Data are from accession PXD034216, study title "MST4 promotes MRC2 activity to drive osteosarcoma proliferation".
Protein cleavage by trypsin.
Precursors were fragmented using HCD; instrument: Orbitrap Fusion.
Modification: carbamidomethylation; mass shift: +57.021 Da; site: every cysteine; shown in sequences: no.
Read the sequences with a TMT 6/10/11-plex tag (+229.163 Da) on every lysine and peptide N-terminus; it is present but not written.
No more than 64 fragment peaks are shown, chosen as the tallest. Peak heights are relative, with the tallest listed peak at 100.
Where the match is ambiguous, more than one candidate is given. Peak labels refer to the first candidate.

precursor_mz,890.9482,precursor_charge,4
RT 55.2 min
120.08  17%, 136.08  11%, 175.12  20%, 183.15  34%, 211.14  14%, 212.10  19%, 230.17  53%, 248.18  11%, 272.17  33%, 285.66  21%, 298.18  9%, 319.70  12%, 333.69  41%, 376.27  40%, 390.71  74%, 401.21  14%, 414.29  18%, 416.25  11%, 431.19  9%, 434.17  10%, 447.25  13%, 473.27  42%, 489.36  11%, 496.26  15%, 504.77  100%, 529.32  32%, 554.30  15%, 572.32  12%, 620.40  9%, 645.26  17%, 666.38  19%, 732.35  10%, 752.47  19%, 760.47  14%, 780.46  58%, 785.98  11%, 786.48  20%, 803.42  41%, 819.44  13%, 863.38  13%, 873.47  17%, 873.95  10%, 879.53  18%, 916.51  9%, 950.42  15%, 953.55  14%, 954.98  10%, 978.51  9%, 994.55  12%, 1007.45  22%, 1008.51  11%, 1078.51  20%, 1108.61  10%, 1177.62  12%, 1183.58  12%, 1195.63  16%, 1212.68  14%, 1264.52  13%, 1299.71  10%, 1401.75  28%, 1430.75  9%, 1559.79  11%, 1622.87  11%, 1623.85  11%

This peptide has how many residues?
28 residues long.

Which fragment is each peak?
y1	175.12
y2	272.17
y3	401.21
y8	1212.68
y9	1299.71
y10	1430.75
y11	1559.79
y14++	954.98
y16++	1078.51
y18++	1183.58
b1	416.25
b2	473.27
b5	780.46
b6	879.53
b7	994.55
b9	1108.61
b10	1195.63
b10-H2O	1177.62
a5	752.47
internal SPI	298.18
imm. Y	136.08
cleaved tag	230.17

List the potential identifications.
WGPPLVDGGSPISCYSVEMSPIEKDEPR
Confidence: almost certain

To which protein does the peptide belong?
Fibronectin type-III domain-containing protein 3A (FNDC3A, Q9Y2H6), residues 683 to 710.